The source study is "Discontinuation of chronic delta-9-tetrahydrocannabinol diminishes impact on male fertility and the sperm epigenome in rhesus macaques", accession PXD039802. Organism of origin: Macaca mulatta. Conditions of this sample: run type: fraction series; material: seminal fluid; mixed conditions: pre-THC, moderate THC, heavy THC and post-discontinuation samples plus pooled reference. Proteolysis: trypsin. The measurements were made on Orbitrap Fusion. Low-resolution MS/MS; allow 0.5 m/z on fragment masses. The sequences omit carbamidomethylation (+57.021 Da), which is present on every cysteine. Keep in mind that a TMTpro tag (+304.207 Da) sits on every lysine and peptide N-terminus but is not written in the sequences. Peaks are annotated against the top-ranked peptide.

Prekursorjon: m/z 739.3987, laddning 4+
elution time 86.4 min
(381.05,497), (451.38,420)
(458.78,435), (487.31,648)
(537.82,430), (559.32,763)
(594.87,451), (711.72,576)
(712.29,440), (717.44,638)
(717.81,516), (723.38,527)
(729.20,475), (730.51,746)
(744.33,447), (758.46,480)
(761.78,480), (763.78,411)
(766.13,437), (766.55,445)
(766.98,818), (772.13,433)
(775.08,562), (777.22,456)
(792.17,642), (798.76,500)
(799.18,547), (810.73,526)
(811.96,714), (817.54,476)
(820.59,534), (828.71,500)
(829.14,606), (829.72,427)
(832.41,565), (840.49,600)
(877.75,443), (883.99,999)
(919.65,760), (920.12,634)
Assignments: y13²⁺ 883.99 | y11²⁺ 766.98 | y14²⁺ 919.65 | y12²⁺ 840.49 | b13²⁺ 761.78 | b5 817.54
Possible identities:
1. DQIGVSGGVASFVCQATGDPKPR (probable, 90%)
PTMs: only the fixed ones
Monoisotopic mass: 2953.5577 Da
Precursor error: +2.7 ppm
Share of listed intensity explained: 19%